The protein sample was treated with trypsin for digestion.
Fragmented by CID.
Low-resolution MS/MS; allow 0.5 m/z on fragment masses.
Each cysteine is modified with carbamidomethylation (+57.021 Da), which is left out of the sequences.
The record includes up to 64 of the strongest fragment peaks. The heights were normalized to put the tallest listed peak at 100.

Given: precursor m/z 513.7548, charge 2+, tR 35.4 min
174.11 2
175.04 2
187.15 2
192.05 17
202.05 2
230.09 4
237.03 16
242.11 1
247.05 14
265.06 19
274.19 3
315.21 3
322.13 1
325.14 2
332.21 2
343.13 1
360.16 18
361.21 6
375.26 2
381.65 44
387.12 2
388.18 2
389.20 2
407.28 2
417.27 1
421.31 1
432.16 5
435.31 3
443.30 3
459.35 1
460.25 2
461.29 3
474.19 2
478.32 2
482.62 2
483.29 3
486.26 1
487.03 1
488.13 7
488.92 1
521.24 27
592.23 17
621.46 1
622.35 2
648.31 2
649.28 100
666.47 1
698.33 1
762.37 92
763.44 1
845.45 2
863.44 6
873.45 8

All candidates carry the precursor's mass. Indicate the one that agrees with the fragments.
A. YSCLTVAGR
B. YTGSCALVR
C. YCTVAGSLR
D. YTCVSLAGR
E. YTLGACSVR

Choose E, YTLGACSVR.

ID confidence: 99%
Peak annotations:
274.19  y2
521.24  y4
592.23  y5
649.28  y6
325.14  y6++
762.37  y7
381.65  y7++
863.44  y8
432.16  y8++
265.06  b2
435.31  b4
247.05  b2-H2O
360.16  b3-H2O
488.13  b5-H2O
648.31  b6-H2O
237.03  a2
478.32  a5
763.44  y7 iso1